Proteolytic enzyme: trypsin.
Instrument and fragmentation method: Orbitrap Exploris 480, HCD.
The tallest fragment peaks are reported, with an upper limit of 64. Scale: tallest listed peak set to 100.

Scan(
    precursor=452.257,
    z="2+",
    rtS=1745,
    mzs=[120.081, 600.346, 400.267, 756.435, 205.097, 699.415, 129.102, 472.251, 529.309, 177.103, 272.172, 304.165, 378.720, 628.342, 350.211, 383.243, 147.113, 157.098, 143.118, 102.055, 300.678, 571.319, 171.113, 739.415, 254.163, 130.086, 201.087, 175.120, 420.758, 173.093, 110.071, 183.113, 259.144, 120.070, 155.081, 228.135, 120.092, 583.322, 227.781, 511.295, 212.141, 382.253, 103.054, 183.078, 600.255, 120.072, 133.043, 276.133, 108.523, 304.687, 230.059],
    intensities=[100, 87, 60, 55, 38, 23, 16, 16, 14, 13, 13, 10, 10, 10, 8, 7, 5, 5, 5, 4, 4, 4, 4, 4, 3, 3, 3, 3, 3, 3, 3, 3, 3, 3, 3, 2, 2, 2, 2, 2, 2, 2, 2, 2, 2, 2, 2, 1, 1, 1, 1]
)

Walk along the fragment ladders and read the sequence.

Precursor at m/z 452.257 and 2+, hence neutral mass 902.499 Da.

y series, C-terminal residue first, counted from water plus a proton (19.018):
y1 147.113: +128.095 = K
y3 400.267: +253.154 = a gap that may be P + R (this step gives no order)
y4 529.309: +129.042 = E
y5 600.346: +71.037 = A
y6 699.415: +99.069 = V
y7 756.435: +57.020 = G
From the final y ion to the full peptide (MH+): 147.07 = F

The b ladder begins at 1.007 (a proton) and is read from the N-terminus:
b2 205.097: +204.090 = a gap that may be F + G (this step gives no order)
b3 304.165: +99.068 = V

What the steps support is FGVAE(253.154 Da)K; they leave the rest open.

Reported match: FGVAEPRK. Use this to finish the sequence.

Gap 253.154 -> PR (253.154)
Whole peptide: calculated 902.497 Da, measured 902.499.

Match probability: 0.99
Interpreted peaks:
m/z 102.055: immonium E
m/z 120.081: immonium F
m/z 129.102: y1-H2O
m/z 130.086: y1-NH3
m/z 143.118: internal VA-CO
m/z 147.113: y1
m/z 157.098: internal GV
m/z 171.113: internal VA
m/z 173.093: internal AE-CO
m/z 177.103: a2
m/z 183.078: internal AE-H2O
m/z 201.087: internal AE
m/z 205.097: b2
m/z 228.135: internal GVA
m/z 254.163: internal PR
m/z 300.678: y5²⁺
m/z 304.165: b3
m/z 350.211: y6²⁺
m/z 378.720: y7²⁺
m/z 382.253: y3-H2O
m/z 383.243: y3-NH3
m/z 400.267: y3
m/z 511.295: y4-H2O
m/z 529.309: y4
m/z 583.322: y5-NH3
m/z 600.346: y5
m/z 699.415: y6
m/z 739.415: y7-NH3
m/z 756.435: y7